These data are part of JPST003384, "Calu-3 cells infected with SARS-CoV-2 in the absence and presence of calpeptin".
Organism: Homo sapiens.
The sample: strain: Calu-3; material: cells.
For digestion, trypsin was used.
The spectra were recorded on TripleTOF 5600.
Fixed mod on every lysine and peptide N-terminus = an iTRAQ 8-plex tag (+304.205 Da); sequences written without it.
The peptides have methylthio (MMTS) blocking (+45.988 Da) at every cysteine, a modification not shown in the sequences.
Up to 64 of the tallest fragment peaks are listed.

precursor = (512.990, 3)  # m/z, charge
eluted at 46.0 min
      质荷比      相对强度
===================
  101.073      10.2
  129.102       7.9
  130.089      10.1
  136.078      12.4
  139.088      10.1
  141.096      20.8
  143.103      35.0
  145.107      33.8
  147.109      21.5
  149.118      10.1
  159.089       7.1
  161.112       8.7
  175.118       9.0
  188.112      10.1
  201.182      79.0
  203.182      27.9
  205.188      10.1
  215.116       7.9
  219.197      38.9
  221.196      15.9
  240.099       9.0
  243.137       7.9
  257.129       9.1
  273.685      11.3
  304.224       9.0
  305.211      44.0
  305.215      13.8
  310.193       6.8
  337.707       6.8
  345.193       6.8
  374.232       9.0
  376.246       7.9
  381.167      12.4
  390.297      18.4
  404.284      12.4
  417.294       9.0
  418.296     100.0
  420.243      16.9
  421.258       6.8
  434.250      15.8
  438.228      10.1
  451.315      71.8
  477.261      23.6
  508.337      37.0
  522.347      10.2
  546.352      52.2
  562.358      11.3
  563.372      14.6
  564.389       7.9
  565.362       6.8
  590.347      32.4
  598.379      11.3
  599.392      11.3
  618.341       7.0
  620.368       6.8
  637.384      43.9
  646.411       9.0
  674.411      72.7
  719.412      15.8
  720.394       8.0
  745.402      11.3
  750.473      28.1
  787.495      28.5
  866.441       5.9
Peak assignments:
mz,ion
418.296,b1
674.411,b3
451.315,y1
546.352,b2
305.211,cleaved tag
637.384,y3
508.337,y2
787.495,b4
750.473,y4
390.297,a1
646.411,a3
310.193,y3-18(2+)
Proposed peptide: IQQIIEGK - confident
Chemical formula: C55[13C]14H121N17[15N]2O19; Theoretical neutral mass: 1535.9497 Da; Explained intensity: 41%; Bonds covered: 7 of 7; From protein: Dynamin-like GTPase OPA1, mitochondrial (OPA1, O60313); Organism: Homo sapiens; Measured neutral mass: 1535.948 Da; Residues whose order the peaks leave open: none